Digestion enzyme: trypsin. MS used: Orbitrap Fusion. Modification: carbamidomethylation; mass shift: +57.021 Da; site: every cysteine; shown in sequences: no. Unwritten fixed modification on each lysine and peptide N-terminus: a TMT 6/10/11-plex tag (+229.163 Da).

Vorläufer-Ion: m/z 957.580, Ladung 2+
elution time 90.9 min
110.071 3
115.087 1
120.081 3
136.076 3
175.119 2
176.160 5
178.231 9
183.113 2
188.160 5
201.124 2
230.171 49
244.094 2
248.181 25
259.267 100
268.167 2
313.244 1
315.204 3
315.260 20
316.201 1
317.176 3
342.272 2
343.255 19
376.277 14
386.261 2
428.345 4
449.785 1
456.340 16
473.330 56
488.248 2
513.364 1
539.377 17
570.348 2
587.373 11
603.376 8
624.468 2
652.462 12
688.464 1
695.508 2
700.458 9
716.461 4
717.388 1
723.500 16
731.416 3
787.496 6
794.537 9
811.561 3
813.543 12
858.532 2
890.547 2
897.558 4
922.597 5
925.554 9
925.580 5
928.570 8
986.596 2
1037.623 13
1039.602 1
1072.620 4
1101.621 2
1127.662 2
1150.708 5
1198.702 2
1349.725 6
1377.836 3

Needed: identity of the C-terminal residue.
Lysine (K).

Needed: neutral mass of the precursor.
(m/z − 1.00728) × 2 = 1913.145 Da.

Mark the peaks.
y(1)	376.277
y(2)	473.330
y(3)	587.373
y(4)	700.458
y(5)	813.543
y(6)	928.570
y(8)	1127.662
y(9)	1198.702
b(1)	343.255
b(2)	456.340
b(3)	603.376
b(4)	716.461
b(5)	787.496
b(6)	858.532
b(7)	986.596
b(8)	1101.621
y(3)-NH3	570.348
y(7)-NH3	1039.602
b(3)-CH4SO	539.377
b(4)-CH4SO	652.462
b(5)-CH4SO	723.500
b(6)-CH4SO	794.537
b(7)-CH4SO	922.597
b(8)-CH4SO	1037.623
b(9)-CH4SO	1150.708
b(11)-CH4SO	1377.836
a(1)	315.260
a(2)	428.345
a(4)	688.464
prec-CH4SO++	925.580
intact tag	230.171

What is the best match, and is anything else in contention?
ILM(+15.99)LAAQN(+0.98)ILNPK (confidence 99%)